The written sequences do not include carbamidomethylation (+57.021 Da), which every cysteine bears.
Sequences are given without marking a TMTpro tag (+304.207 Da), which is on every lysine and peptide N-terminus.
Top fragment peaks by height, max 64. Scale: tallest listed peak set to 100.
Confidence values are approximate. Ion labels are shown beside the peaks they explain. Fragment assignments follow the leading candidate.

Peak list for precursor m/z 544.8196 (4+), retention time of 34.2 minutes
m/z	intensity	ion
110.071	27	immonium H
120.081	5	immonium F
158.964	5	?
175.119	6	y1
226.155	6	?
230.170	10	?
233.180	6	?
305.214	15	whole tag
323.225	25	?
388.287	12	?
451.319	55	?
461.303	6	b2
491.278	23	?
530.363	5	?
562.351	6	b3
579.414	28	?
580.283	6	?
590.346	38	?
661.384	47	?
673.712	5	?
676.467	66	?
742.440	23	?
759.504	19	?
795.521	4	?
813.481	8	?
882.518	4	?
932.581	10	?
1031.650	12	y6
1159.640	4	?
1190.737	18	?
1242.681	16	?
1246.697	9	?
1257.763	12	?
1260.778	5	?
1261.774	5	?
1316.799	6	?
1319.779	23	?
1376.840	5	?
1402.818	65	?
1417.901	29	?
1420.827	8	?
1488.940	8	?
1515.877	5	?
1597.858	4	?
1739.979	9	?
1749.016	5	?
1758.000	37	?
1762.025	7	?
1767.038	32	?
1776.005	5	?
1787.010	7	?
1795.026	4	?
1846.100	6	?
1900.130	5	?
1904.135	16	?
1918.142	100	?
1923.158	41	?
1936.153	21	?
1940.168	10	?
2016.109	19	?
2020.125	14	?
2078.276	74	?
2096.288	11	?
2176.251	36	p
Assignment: VGTPHFMAPEVVKR (probable, 90%)
PTMs: only the fixed ones | Monoisotopic mass: 2175.2484 Da | Backbone bonds with an ion: 4 of 13 | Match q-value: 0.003 | Measured neutral mass: 2175.249 Da | Order taken from the database: V1-G2, P4-A8, P9-K13

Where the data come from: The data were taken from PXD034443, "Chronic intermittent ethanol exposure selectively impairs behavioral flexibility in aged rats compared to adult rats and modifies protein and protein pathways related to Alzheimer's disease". organism=Rattus norvegicus. The sample: material: hippocampus; time: young adult (8 weeks old at start); tmt mix: ethanol gavage and water gavage rats; fraction: 24. Protein digestion was performed with trypsin. The mass spectrometer was Q Exactive HF.